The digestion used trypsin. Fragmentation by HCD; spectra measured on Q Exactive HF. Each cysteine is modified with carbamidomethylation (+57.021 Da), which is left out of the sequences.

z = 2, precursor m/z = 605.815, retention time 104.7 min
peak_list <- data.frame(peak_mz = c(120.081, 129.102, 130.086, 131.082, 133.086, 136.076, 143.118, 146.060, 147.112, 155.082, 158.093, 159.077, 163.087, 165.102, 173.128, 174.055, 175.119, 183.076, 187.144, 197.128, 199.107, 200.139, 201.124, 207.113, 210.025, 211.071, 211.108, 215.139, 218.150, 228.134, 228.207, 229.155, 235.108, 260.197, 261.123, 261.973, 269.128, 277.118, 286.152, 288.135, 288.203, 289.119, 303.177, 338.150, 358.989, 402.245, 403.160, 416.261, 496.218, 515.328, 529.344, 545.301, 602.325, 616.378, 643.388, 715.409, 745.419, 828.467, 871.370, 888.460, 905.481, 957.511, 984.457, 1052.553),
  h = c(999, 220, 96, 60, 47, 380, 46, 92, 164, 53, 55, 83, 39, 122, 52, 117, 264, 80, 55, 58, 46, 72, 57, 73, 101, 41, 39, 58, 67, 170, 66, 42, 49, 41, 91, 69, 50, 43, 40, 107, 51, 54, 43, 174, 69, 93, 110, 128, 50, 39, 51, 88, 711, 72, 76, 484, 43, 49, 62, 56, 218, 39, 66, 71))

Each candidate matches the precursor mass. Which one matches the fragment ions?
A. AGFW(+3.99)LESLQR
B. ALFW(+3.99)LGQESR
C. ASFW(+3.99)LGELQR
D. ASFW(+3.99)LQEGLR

Which one? C, ASFW(+3.99)LGELQR.

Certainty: probable, 90%
Ions assigned: imm. F 120.08; a2 131.08; y1-NH3 158.09; b2 159.08; y1 175.12; SF-CO internal 207.11; SF internal 235.11; y2-NH3 286.15; b3-H2O 288.14; y2 303.18; FW(+3.99) internal 338.15; y3 416.26; b4 496.22; y4 545.30; y5 602.33; y6 715.41; y7-NH3 888.46; y7 905.48; y8 1052.55